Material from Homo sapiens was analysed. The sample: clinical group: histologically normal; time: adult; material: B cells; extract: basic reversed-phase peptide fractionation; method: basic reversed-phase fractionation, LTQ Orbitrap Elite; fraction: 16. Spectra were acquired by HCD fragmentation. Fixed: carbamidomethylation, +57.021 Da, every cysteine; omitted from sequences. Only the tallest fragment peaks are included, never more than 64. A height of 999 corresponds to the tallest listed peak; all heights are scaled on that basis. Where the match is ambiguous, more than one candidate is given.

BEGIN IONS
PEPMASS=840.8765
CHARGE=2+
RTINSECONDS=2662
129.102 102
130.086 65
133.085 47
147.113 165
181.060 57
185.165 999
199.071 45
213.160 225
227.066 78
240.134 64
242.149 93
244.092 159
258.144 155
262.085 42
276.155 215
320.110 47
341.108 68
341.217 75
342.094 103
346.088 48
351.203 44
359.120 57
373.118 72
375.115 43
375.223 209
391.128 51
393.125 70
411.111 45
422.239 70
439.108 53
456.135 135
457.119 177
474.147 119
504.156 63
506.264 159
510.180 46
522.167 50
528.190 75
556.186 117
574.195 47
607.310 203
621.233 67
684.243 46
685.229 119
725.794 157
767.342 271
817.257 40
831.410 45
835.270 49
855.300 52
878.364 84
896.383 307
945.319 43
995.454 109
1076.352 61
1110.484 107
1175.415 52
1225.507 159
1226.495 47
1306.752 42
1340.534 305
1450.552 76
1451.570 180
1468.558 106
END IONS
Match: VIQDDDVECTMVEK [99%]
Calculated monoisotopic mass: 1679.7382 Da
Mass error: +0.1 ppm
Stretches of unproven order: V1-I2
Annotation: y1-18 at 129.102, y1-17 at 130.086, y1 at 147.113, a2 at 185.165, b2 at 213.160, int. IQ at 242.149, int. QD at 244.092, y2-18 at 258.144, int. CT at 262.085, y2 at 276.155, b3 at 341.217, int. DDD at 346.088, int. QDD at 359.120, int. ECT-18 at 373.118, int. CTM-18 at 375.115, y3 at 375.223, int. ECT at 391.128, int. CTM at 393.125, int. QDDD at 474.147, y4 at 506.264, int. ECTM at 522.167, y5 at 607.310, y12-18(2+) at 725.794, y6 at 767.342, y7 at 896.383, y8 at 995.454, y9 at 1110.484, y10 at 1225.507, y11 at 1340.534, y12-17 at 1451.570